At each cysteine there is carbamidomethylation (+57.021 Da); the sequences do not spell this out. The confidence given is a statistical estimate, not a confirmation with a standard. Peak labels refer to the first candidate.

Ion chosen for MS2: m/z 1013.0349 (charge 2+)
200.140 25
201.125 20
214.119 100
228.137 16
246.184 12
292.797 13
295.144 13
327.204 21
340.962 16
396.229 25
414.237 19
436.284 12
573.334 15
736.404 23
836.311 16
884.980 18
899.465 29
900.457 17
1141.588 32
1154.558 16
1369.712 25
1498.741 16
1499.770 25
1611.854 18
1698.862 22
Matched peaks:
m/z 200.140: int NI-CO
m/z 201.125: int IS
m/z 214.119: b2
m/z 228.137: int NI
m/z 246.184: y2
m/z 327.204: b3
m/z 396.229: b4-H2O
m/z 414.237: b4
m/z 573.334: y5
m/z 736.404: y6
m/z 899.465: y7
m/z 1141.588: y9
m/z 1369.712: y11
m/z 1498.741: y12
m/z 1611.854: y13
m/z 1698.862: y14
Best hit: VNISLEDLELYYNNVVK (99%)
Modified residues: none
Precursor error: +4.3 ppm
Explained intensity: 74%
Cleavages seen: 10 of 16

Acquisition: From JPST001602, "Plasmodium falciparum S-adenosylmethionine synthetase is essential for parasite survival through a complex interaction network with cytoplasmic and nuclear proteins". Sample conditions: organism: Plasmodium falciparum; strain: NF54; extract: streptavidin pull-down of biotinylated proteins; method: nanoLC-MS/MS Orbitrap Exploris 480 DDA positive mode. The protein sample was treated with trypsin for digestion. Dissociation method: HCD.